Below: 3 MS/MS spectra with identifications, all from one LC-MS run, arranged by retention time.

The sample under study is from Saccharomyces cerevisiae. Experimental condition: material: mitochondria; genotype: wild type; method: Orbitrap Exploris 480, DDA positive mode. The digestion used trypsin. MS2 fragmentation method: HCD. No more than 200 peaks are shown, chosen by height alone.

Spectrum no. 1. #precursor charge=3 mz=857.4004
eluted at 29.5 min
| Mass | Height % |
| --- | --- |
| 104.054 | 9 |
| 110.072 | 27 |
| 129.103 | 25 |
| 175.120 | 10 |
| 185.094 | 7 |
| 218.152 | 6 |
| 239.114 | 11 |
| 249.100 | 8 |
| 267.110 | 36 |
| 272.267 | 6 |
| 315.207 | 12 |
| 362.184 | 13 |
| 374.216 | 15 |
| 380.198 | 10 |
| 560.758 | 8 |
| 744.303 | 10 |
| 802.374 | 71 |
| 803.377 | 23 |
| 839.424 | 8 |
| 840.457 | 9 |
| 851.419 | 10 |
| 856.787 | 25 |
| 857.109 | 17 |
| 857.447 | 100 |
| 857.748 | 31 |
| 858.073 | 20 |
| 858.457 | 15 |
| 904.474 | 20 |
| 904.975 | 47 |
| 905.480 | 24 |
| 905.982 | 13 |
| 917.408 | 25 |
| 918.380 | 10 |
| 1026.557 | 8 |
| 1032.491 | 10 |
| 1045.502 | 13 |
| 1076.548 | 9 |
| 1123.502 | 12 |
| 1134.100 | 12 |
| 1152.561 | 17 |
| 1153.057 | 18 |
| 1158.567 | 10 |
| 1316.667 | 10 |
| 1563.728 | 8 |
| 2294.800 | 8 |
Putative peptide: HEIQEANSVDMSALKDPQTDADR
Conf.: 90%
Assigned peaks:
175.120: y1 +R
802.374: y7
917.408: y8 +D
1045.502: y9 +K
1158.567: y10 +L
1316.667: y12 +SA
1152.561: y21^2+
267.110: b2 +HE
380.198: b3 +I
1123.502: b10
249.100: b2-H2O
362.184: b3-H2O
239.114: a2
851.419: precursor-H2O^3+
104.054: imm M
110.072: imm H
803.377: y7 isotope
1153.057: y21^2+ isotope

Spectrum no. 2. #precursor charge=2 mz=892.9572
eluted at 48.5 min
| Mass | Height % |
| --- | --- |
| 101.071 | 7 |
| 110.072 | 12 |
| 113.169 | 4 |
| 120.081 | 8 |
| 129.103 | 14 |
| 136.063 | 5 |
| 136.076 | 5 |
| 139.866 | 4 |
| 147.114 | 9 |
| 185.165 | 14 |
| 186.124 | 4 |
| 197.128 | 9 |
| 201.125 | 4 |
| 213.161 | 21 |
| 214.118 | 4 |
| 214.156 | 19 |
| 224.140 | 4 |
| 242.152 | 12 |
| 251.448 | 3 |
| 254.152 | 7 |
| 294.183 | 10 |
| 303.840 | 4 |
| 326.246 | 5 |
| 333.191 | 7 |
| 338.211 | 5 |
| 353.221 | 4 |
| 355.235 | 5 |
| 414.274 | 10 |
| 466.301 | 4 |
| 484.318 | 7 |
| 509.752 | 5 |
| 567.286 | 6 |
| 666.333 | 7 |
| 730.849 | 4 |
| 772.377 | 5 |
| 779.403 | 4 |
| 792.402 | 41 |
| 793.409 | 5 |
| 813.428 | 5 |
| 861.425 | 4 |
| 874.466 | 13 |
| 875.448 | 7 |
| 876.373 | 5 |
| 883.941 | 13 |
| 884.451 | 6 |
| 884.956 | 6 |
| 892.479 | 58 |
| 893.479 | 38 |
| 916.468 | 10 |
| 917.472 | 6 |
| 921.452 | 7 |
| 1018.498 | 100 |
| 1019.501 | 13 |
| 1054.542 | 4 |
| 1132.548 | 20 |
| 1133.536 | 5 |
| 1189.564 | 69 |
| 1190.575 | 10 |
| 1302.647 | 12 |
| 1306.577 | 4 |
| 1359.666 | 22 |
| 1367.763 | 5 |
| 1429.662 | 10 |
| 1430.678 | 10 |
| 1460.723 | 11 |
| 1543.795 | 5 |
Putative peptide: QLISGMTHHLGWEFK picked at isotope +1
Conf.: 90%
Assigned peaks:
147.114: y1 +K
294.183: y2 +F
666.333: y5 +GWE
779.403: y6 +L
916.468: y7 +H
1429.662: y12
242.152: b2 +QL
355.235: b3 +I
129.103: y1-H2O
224.140: b2-H2O
338.211: b3-NH3
101.071: a1
214.156: a2
883.941: precursor-NH3^2+
110.072: imm H
120.081: imm F
917.472: y7 isotope

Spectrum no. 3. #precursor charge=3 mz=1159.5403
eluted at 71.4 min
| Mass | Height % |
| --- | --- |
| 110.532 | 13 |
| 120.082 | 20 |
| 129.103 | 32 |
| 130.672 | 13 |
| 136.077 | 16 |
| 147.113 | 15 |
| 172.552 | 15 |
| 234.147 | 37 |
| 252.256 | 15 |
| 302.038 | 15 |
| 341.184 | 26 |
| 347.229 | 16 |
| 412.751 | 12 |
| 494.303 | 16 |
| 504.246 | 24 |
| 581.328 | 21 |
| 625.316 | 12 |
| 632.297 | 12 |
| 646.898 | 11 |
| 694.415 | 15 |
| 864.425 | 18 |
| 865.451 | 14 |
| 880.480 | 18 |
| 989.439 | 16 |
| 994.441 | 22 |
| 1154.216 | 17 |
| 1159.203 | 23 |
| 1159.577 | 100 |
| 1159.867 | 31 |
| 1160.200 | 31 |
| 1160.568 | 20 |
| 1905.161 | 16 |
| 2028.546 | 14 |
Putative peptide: YPDKFNVTYFVDDKQDDQDFDGEISFISK picked at isotope +1
Conf.: 85%
Could also be: other (confidence 15%)
Assigned peaks:
147.113: y1 +K
234.147: y2 +S
347.229: y3 +I
494.303: y4 +F
581.328: y5 +S
694.415: y6 +I
880.480: y8 +GE
504.246: b4
864.425: b7 +FNV
129.103: y1-H2O
1159.203: precursor^3+
341.184: PDK internal
120.082: imm F
136.077: imm Y